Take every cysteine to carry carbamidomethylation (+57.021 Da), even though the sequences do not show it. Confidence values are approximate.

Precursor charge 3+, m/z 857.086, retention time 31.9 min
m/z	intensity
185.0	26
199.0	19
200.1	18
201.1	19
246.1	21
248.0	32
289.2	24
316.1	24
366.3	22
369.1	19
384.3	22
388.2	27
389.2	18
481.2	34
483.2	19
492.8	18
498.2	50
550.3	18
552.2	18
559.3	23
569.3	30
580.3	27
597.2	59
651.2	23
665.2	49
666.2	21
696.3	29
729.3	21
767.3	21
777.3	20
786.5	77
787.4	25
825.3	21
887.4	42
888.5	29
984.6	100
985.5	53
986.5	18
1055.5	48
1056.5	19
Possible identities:
1. IAFSGTPMSYADCIAPTGGANVVAAK 0.90
Mods: only the fixed ones | Calculated mass: 2568.2352 Da | Matched intensity: 51% | Bonds covered: 9 of 25 | Order not fixed by the main ion series: I1-A2, F3-D12, C13-I14, G19-V22, A24-K26
Fragment matches: 185.0 (b2) | 201.1 (y2-NH3) | 289.2 (y3) | 388.2 (y4) | 492.8 (y11^2) | 559.3 (b6-H2O) | 665.2 (y14^2) | 729.3 (y8) | 777.3 (a8) | 786.5 (y9) | 787.4 (y9 13C) | 887.4 (y10) | 888.5 (y10 13C) | 984.6 (y11) | 985.5 (y11 13C) | 1055.5 (y12) | 1056.5 (y12 13C)

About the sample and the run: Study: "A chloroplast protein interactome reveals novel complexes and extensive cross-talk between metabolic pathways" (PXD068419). Species sampled: Chlamydomonas reinhardtii. Recorded for this sample: material: cells; genotype: expressing Venus-3xFLAG-tagged chloroplast protein; treatment: anti-FLAG affinity purification; medium: TP medium, air bubbling, 150 umol photons m-2 s-1 light; extract: FLAG pull-down eluate, in-gel tryptic digest. The digesting enzyme was trypsin. What were the spectra measured on? Orbitrap Fusion Lumos. Low-resolution MS/MS; allow 0.5 m/z on fragment masses.